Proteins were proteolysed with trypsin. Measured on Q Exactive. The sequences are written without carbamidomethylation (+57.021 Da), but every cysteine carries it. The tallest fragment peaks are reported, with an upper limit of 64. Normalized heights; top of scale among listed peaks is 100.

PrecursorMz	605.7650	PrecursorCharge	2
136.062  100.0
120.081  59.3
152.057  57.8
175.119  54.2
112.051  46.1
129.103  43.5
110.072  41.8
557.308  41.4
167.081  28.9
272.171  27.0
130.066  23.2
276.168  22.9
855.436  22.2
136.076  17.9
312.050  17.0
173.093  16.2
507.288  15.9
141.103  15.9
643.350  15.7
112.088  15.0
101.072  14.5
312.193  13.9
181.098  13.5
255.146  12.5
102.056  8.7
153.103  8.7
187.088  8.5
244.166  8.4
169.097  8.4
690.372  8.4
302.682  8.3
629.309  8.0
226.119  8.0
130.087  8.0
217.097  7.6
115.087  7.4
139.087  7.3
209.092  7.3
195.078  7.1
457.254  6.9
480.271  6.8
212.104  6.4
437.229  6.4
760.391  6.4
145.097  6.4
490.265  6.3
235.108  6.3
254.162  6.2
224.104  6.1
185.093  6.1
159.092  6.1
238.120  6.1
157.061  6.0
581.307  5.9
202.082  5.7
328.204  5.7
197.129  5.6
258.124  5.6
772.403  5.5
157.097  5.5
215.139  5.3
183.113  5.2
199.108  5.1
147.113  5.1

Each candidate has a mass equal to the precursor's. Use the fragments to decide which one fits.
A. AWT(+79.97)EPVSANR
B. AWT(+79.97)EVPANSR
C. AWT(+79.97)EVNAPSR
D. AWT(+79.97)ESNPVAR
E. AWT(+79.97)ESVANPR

Answer: E

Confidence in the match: 99%
Assignments:
y1: 175.119
y2: 272.171
y4: 457.254
y6: 643.350
y7: 772.403
b2: 258.124
y2-H2O: 254.162
y2-NH3: 255.146
y8-H3PO4: 855.436
imm(E): 102.056
imm(R-NH3): 112.088
imm(W): 159.092